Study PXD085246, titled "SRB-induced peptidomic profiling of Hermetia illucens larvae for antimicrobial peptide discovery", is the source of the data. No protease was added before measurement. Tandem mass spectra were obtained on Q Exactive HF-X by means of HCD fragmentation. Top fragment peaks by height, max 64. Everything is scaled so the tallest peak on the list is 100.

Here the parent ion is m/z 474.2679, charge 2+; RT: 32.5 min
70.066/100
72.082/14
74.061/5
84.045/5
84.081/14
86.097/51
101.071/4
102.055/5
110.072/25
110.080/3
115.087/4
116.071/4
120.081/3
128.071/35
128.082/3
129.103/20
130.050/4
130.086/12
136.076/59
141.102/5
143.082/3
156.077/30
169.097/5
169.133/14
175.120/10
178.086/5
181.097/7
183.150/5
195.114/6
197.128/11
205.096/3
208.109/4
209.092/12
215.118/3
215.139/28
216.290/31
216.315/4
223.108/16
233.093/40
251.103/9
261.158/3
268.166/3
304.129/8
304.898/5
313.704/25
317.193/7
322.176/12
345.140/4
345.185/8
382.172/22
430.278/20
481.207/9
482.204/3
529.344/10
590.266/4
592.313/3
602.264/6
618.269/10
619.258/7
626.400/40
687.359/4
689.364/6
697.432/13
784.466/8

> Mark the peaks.
70.07	Imm-P
136.08	Imm-Y
86.10	Imm-L/I
233.09	b2-H2O
626.40	y6
313.70	y6++
430.28	y4
223.11	a2
169.13	internal PV-CO
72.08	Imm-V
697.43	y7
197.13	internal PV
529.34	y5
175.12	y1
251.10	b2
304.13	b3-H2O
784.47	y8
317.19	y3
141.10	internal AP-CO
169.10	internal AP
115.09	internal AA-CO
143.08	internal AA
268.17	internal APV

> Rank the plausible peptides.
#1 YSAPVLAAR | confident, 99%

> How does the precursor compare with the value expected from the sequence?
The calculated m/z is 474.2691, so the error is -2.5 ppm.

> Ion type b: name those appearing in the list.
b2.

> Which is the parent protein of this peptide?
Larval cuticle protein A2B (HERILL_LOCUS6310, A0A7R8YT67), residues 64 to 72.